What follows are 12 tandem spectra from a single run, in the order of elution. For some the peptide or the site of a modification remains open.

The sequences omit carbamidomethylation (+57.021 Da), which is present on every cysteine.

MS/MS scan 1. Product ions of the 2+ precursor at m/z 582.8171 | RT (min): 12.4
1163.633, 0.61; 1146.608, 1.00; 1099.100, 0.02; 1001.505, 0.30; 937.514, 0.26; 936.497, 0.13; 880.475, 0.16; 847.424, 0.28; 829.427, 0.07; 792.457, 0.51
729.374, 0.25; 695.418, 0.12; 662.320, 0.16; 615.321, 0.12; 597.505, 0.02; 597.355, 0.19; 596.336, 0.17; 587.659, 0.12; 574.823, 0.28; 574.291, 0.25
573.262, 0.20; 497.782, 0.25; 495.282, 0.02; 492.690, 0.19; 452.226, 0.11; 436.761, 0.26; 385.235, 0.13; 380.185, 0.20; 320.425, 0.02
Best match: EVGSPVTGYKK
Posterior probability: 0.85
Chemical formula: C52H85N13O17
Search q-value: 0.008
Protein match: thioredoxin-dependent peroxiredoxin (CHLRE_17g743897v5, A0A2K3CRX7)
Explained peaks: 596.336 = y(5) | 695.418 = y(6) | 792.457 = y(7) | 936.497 = y(9) | 1001.505 = b(10)-NH3

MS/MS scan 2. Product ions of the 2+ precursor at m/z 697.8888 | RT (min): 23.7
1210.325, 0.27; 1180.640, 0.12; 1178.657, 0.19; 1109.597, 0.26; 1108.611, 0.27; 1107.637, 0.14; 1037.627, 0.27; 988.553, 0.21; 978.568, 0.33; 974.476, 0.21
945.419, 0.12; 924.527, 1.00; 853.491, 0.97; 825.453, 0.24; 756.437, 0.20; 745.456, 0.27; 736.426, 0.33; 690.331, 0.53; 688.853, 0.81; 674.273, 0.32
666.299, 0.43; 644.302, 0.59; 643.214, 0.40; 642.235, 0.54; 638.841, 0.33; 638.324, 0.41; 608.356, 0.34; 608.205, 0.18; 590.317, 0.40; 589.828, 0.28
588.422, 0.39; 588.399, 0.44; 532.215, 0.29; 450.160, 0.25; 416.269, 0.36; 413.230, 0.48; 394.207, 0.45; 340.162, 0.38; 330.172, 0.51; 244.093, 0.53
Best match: GQATIAPSRQPVAV
Posterior probability: 0.80
Explained peaks: 340.162 = b(4)-H2O | 756.437 = y(7) | 853.491 = y(8) | 924.527 = y(9) | 1037.627 = y(10)

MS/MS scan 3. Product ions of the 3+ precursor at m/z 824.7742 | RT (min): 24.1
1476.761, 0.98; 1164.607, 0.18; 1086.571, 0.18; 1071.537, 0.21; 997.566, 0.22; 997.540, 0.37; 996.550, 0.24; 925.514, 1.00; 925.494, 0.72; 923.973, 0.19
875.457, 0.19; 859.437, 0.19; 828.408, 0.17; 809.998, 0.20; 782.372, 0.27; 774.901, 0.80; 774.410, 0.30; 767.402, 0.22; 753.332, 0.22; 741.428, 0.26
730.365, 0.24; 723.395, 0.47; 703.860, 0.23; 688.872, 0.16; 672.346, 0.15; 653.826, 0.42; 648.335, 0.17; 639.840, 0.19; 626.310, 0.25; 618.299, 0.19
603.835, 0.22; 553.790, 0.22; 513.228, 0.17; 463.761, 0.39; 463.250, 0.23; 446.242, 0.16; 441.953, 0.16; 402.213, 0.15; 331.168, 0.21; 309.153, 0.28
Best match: unknown

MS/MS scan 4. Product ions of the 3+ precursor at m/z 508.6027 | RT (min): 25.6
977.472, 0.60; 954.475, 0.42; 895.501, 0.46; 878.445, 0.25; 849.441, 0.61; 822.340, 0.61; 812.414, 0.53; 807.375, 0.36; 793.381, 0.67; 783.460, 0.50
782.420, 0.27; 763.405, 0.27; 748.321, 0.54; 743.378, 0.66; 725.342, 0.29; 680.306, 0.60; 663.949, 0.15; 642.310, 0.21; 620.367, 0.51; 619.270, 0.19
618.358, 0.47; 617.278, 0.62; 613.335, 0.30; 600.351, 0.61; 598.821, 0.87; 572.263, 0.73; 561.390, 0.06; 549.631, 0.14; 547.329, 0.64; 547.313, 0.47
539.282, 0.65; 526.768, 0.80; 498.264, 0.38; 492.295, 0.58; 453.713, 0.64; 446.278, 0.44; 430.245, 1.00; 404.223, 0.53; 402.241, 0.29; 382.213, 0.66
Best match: AMKVPTDYATGTLR
Posterior probability: 0.85
Chemical formula: C66H110N18O21S
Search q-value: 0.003
Protein match: Aminotransferase class V domain-containing protein (CHLRE_07g322000v5, A0A2K3DJ46)
Explained peaks: 382.213 = y(7)-H2O++ | 430.245 = b(4) | 446.278 = y(4) | 547.313 = y(5) | 600.351 = y(6)-H2O | 618.358 = y(6) | 743.378 = b(7) | 763.405 = y(7)-H2O | 878.445 = y(8)-H2O | 977.472 = b(9)

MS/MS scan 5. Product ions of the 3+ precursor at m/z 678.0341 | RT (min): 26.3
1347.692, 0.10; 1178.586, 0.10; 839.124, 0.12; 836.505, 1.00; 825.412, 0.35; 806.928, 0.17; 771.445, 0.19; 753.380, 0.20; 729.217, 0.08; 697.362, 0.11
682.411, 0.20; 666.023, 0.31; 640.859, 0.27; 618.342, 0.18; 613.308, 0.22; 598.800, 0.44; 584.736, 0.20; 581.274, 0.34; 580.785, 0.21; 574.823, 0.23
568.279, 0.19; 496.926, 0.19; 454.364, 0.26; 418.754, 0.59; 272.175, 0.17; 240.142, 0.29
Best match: QKEPAAAEATAQPGPSLPLR
Posterior probability: 0.60
Explained peaks: 418.754 = y(8)++ | 598.800 = b(12)++ | 825.412 = b(8) | 836.505 = y(8) | 1178.586 = b(12)-H2O

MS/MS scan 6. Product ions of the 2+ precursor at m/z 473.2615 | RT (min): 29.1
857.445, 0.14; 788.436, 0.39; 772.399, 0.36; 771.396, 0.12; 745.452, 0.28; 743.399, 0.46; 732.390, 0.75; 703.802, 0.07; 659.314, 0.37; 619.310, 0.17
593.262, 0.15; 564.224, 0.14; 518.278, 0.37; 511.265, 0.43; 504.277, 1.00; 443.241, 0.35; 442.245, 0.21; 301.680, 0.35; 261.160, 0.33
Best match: unassigned

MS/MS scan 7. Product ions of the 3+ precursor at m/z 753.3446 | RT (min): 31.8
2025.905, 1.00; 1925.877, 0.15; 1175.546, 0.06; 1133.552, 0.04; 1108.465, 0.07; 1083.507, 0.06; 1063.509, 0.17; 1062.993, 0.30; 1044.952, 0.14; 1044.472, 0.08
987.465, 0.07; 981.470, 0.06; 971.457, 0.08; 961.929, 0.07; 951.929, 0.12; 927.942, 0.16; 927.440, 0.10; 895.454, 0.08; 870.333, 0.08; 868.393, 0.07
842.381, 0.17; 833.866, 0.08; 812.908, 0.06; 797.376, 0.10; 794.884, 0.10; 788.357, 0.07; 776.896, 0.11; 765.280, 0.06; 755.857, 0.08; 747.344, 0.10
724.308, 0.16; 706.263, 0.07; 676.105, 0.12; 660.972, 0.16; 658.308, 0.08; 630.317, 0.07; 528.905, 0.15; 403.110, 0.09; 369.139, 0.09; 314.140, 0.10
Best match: no reliable match

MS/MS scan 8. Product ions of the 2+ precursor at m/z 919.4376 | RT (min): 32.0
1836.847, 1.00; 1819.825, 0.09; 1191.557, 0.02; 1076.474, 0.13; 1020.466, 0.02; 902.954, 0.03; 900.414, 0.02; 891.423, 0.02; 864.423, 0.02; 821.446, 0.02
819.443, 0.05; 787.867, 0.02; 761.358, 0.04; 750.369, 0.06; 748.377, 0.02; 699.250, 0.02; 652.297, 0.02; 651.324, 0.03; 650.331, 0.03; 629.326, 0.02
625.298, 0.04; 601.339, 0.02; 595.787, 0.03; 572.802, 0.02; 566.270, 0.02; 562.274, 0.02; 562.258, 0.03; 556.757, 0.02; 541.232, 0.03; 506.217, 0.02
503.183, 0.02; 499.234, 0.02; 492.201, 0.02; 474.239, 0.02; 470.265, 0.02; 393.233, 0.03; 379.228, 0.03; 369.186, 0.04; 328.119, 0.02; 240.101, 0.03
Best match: unidentified

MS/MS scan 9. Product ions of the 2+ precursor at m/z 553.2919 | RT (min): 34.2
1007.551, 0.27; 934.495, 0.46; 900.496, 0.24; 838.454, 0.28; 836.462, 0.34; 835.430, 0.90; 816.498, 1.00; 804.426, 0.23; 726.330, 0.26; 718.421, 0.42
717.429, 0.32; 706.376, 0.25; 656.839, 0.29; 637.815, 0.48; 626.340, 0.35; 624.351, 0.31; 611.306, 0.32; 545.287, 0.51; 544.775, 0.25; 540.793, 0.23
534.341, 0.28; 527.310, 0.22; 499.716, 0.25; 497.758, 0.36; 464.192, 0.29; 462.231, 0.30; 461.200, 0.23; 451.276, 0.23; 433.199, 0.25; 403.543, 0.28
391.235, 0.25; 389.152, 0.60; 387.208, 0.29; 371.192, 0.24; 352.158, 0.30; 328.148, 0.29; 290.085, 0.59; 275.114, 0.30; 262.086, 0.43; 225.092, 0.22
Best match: unidentified

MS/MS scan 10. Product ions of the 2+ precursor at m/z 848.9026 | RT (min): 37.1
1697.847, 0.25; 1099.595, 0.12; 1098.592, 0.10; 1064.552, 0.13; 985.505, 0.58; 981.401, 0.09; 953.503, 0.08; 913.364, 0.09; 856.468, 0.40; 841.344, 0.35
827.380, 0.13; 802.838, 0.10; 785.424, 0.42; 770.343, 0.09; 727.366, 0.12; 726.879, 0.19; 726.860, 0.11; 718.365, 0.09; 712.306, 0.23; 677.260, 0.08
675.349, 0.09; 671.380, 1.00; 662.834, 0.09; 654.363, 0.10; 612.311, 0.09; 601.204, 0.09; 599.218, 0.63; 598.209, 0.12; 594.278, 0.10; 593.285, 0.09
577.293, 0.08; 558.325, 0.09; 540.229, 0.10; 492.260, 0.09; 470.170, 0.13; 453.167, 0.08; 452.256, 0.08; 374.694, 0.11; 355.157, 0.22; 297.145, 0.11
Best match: unassigned

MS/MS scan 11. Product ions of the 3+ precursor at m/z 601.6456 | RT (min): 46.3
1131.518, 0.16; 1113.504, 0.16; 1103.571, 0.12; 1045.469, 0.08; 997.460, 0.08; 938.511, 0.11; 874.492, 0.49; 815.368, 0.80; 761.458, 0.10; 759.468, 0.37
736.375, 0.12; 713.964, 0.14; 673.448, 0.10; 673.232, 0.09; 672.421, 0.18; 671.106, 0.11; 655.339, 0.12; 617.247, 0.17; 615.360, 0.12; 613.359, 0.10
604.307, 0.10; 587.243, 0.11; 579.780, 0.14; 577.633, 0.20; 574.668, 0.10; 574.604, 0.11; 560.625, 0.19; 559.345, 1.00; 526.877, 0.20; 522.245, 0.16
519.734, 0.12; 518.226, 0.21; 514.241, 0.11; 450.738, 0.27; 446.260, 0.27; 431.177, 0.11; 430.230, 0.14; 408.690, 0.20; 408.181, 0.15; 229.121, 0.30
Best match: not identified

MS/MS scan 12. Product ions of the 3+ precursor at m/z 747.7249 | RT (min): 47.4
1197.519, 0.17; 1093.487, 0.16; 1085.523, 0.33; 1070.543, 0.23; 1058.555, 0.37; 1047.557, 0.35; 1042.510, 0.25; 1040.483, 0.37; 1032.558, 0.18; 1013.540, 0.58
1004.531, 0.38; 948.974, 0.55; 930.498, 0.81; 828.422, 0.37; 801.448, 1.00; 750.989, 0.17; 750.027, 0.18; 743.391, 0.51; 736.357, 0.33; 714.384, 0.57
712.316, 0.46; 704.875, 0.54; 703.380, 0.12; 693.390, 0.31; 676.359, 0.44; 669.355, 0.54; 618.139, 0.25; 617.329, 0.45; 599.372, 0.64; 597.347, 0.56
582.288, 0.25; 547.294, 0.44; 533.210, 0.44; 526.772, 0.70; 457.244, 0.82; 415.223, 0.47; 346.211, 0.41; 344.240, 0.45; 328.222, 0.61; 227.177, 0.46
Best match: LLEAETEVANLQEALAAEQAK
Posterior probability: 0.90
Chemical formula: C96H161N25O36
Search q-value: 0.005
Explained peaks: 227.177 = b(2) | 328.222 = a(3) | 346.211 = y(3) | 457.244 = y(4)-H2O | 617.329 = y(6) | 801.448 = y(8) | 930.498 = y(9) | 1058.555 = y(10) | 1070.543 = b(10)

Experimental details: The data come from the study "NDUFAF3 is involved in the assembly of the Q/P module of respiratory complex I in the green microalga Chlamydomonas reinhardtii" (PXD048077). organism=Chlamydomonas reinhardtii. Sample details: material: purified mitochondria; extract: immunoprecipitation eluate. Digestion enzyme: trypsin. Run on Q Exactive.